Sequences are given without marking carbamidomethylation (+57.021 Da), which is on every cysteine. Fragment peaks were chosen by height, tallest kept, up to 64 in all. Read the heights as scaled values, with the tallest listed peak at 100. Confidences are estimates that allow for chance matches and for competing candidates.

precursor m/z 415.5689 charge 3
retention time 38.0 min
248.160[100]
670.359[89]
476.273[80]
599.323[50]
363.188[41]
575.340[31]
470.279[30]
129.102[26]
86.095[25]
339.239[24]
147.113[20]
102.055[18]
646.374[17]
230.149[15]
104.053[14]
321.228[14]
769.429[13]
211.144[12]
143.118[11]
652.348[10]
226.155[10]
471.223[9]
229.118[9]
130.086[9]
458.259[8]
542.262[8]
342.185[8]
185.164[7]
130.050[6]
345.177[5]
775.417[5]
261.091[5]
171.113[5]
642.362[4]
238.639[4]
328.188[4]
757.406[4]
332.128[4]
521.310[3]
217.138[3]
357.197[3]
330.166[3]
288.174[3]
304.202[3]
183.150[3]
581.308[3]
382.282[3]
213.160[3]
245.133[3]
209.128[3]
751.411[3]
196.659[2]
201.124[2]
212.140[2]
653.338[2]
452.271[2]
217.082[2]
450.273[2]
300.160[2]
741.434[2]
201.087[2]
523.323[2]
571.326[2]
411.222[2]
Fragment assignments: 248.160 (y2), 670.359 (b6), 476.273 (y4), 599.323 (b5), 363.188 (y3), 575.340 (y5), 470.279 (b4), 129.102 (y1-H2O), 86.095 (imm. L/I), 339.239 (b3), 147.113 (y1), 102.055 (imm. E), 646.374 (y6), 230.149 (y2-H2O), 104.053 (imm. M), 321.228 (b3-H2O), 769.429 (b7), 211.144 (PL internal), 143.118 (AV-CO internal), 652.348 (b6-H2O), 226.155 (b2), 229.118 (LD internal), 130.086 (y1-NH3), 458.259 (y4-H2O), 542.262 (PLMEA internal), 342.185 (PLM internal), 185.164 (VL-CO internal), 345.177 (y3-H2O), 775.417 (y7), 261.091 (ME internal), 171.113 (AV internal), 642.362 (a6), 238.639 (y4++), 328.188 (VLD internal), 757.406 (y7-H2O), 332.128 (MEA internal), 217.138 (LM-CO internal), 330.166 (LDT internal), 288.174 (y5++), 183.150 (PL-CO internal), 581.308 (b5-H2O), 213.160 (VL internal), 245.133 (LM internal), 209.128 (b2-NH3), 751.411 (b7-H2O), 201.124 (LD-CO internal), 653.338 (b6-NH3), 452.271 (b4-H2O), 217.082 (DT internal), 741.434 (a7), 201.087 (EA internal), 571.326 (a5)
Peptide call: KPLMEAVLDTK
Conf.: near certain
Chemical formula: C55H97N13O17S; Precursor error: +0.2 ppm

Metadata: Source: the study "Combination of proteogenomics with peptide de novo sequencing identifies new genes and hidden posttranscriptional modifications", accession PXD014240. Taxon: Sordaria macrospora. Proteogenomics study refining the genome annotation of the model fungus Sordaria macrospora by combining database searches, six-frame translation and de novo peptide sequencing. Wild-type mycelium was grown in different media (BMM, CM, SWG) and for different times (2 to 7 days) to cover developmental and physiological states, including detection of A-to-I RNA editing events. Experimental condition: strain: R19027 (wild type); genotype: wild type; genome: PRJNA391581; material: mycelium; time: 7 days; medium: BMM liquid medium; method: trypsin digestion, pH 8. Enzyme: trypsin.